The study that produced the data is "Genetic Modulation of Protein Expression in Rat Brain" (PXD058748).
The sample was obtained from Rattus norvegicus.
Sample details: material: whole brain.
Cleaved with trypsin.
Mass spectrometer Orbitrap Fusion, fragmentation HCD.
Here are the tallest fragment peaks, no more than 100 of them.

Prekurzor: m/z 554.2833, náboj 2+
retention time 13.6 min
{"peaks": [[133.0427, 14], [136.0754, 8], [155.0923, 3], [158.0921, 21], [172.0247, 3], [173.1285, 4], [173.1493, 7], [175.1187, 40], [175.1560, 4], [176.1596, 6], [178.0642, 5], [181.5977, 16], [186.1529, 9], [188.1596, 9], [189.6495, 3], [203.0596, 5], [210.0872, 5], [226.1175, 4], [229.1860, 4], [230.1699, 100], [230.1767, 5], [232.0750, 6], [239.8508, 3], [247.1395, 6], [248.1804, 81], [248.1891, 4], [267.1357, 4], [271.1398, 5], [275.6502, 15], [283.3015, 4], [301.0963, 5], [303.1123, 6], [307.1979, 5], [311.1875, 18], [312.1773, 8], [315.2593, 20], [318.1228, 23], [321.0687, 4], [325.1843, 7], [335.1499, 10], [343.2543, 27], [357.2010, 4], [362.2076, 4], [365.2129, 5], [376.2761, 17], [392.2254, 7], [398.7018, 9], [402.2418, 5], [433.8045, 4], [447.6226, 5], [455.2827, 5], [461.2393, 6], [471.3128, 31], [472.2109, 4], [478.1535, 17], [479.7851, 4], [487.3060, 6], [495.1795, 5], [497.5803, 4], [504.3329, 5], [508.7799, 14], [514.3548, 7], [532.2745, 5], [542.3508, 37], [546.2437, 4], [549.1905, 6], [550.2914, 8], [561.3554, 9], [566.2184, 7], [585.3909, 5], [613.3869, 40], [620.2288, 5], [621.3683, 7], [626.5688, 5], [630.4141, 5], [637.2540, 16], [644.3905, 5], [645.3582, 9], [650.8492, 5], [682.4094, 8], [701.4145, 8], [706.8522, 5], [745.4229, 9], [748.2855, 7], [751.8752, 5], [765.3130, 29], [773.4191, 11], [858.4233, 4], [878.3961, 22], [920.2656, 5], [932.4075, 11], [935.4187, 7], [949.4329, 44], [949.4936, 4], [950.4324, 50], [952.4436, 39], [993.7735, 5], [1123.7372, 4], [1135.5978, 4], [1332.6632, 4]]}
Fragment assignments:
ion	m/z
y1	175.1187
y2	335.1499
y3	495.1795
y4	566.2184
y5	637.2540
y6	765.3130
b1	343.2543
b2	471.3128
b3	542.3508
b4	613.3869
b5	773.4191
y1-NH3	158.0921
y2-NH3	318.1228
y3-NH3	478.1535
y4-NH3	549.1905
y5-NH3	620.2288
y6-NH3	748.2855
a1	315.2593
a3	514.3548
a4	585.3909
a5	745.4229
internal QAA	271.1398
internal AAC[Carbamidomethyl]	303.1123
C(cam) immonium	133.0427
intact tag	230.1699
Likeliest peptide: [TMT6plex]-LQAAC[Carbamidomethyl]C[Carbamidomethyl]R
Confidence: secure
Modified residues: a TMT 6/10/11-plex tag on the N-terminus, carbamidomethylation on C5 and carbamidomethylation on C6
Precursor mass error: -0.7 ppm
Intensity explained: 43%
Bond coverage: 6 of 6
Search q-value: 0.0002
Source protein: von Willebrand factor A domain containing 5B2 (Vwa5b2, D4A7U5)
Residues: 81-87
Protein's organism: Rattus norvegicus
Precursor neutral mass: 1106.552 Da